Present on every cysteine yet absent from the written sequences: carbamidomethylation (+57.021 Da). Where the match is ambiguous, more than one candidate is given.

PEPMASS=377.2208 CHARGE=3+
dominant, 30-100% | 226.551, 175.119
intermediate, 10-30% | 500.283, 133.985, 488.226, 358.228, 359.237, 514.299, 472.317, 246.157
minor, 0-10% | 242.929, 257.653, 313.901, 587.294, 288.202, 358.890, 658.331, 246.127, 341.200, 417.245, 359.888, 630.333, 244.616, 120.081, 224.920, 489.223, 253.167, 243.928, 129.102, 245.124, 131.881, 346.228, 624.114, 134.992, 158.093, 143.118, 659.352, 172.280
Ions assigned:
175.119  y1
246.157  y2
359.237  y3
488.226  b4
244.616  b4++
587.294  b5
658.331  b6
158.093  y1-NH3
630.333  a6
Rank 1: [Gln->pyro-Glu]-QGYRVALIAR
Confidence in the match: 0.99
Other candidates: n/a
PTMs: cyclisation to pyroglutamate on the N-terminus
Molecular formula: C51H84N16O13
Explained intensity: 26%
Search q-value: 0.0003
Protein: Short-chain dehydrogenase/reductase SDR (DAEQUDRAFT_730177, A0A165N3U2)
Observed mass: 1128.641 Da
Order not fixed by the main ion series: Q1-R4

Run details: Sampled organism(s): Fomitopsis pinicola. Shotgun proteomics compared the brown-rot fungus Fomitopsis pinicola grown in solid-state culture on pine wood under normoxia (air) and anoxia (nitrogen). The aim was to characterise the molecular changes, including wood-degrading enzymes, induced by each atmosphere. enzyme=trypsin. Instrument | Orbitrap Exploris 480.